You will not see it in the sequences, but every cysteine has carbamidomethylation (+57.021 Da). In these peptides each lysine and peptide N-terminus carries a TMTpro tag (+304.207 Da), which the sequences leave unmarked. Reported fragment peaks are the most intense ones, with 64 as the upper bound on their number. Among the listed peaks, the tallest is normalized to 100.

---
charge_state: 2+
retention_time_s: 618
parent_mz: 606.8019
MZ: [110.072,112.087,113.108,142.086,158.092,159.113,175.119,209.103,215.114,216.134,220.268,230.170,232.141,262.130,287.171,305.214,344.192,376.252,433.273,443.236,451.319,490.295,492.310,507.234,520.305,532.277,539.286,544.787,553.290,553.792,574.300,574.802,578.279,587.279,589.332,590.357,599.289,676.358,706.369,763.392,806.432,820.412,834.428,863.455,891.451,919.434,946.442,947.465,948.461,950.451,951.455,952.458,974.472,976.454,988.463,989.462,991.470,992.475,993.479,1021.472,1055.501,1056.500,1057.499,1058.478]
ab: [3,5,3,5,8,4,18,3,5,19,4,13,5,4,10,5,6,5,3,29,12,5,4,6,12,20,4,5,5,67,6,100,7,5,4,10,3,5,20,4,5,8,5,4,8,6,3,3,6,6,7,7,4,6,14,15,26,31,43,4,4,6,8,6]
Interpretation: GQTDQM[+15.9949]GR
Confidence in the match: 90%
PTMs: oxidation on M6
Monoisotopic mass: 1211.5889 Da
Explained intensity: 31%
Order not fixed by the main ion series: G1-Q2, T3-D4
Peak assignments:
prec-64(2+): 574.802
y4-64: 443.236
b4: 706.369
y1: 175.119
y1-17: 158.092
y4: 507.234
b5: 834.428
b2: 490.295
intact tag: 305.214
y2: 232.141
immonium R-17: 112.087
a5: 806.432
y2-17: 215.114

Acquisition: The sample originates from Arabidopsis thaliana. The study asks how autophagy contributes to acquired thermotolerance in Arabidopsis lacking the HSP70 co-chaperone FES1a. atg7 and atg7 fes1a seedlings were heat-acclimated, exposed to lethal heat stress and allowed to recover for 24 h, with unstressed seedlings as controls, in three biological replicates. Proteomes were compared by TMT quantitative proteomics. The sample: material: seedlings; medium: MS solid medium. Proteins were digested with trypsin. Setup: Q Exactive HF, HCD.